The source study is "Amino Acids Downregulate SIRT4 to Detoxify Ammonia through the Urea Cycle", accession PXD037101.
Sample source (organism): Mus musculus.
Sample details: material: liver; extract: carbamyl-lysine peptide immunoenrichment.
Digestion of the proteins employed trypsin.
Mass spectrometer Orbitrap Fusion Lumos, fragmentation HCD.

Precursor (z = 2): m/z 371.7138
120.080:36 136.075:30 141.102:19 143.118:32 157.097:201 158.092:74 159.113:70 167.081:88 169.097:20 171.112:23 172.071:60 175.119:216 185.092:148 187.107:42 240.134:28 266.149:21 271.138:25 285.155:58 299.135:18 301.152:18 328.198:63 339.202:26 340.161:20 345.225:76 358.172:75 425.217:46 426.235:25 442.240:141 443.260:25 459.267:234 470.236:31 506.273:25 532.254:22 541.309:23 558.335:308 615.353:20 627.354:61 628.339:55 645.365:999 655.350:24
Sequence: PSVNGIR
Match probability: 0.99
Modified residues: none; Calculated mass: 741.4133 Da; Explained intensity: 89%; Backbone bonds with an ion: 5 of 6; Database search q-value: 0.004; From protein: C-1-tetrahydrofolate synthase, cytoplasmic (Mthfd1, Q922D8); Residues: 481-487; Specificity: one end was not made by the enzyme; Residues the ladder does not order: G5-I6
Marked peaks: 175.119: y1 | 345.225: y3 | 459.267: y4 | 558.335: y5 | 645.365: y6 | 185.092: b2 | 158.092: y1-17 | 328.198: y3-17 | 442.240: y4-17 | 541.309: y5-17 | 627.354: y6-18 | 628.339: y6-17 | 167.081: b2-18 | 266.149: b3-18 | 157.097: a2 | 143.118: internal GI-28 | 159.113: internal SV-28 | 169.097: internal SV-18 | 171.112: internal GI | 172.071: internal NG | 187.107: internal SV | 271.138: internal VNG | 285.155: internal NGI | 301.152: internal SVN | 358.172: internal SVNG